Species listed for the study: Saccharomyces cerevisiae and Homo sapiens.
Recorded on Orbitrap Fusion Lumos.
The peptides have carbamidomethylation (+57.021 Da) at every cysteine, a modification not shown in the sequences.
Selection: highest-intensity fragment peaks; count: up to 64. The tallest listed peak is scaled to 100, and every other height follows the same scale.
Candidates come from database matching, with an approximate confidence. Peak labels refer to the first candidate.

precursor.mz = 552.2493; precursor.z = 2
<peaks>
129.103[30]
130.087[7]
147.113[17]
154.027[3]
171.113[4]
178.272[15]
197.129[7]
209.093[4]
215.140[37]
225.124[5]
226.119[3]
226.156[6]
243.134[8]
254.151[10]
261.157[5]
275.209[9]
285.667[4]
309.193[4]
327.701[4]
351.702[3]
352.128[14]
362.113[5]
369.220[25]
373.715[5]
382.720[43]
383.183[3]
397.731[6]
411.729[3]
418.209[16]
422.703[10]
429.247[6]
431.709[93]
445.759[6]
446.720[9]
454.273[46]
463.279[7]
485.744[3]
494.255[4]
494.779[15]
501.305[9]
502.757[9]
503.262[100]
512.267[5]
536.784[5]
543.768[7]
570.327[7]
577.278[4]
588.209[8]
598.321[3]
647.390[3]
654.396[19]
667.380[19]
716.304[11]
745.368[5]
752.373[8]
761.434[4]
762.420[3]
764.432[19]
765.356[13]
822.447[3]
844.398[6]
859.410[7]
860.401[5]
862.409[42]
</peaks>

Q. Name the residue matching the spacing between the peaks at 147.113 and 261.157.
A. Between the peaks lies a gap of 114.044, matching asparagine (N), for which the residue mass is 114.043.

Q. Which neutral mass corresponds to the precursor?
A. Neutral mass: 1102.484 Da; formula: (m/z − 1.00728) × 2.

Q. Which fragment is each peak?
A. 147.113 = y1; 261.157 = y2; 752.373 = y6; 171.113 = b2; 352.128 = b3; 577.278 = b5; 129.103 = y1-H2O; 130.087 = y1-NH3; 429.247 = y4-H3PO4; 654.396 = y6-H3PO4; 327.701 = y6-H3PO4²⁺; 418.209 = y7-H3PO4²⁺; 446.720 = y8-H3PO4²⁺; 254.151 = b3-H3PO4; 745.368 = b7-H3PO4; 859.410 = b8-H3PO4; 503.262 = prec-H3PO4²⁺; 860.401 = b8-H3PO4 13C

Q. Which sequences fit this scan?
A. LGT(ph)PKS(ph)VNK
How sure: secure, 99%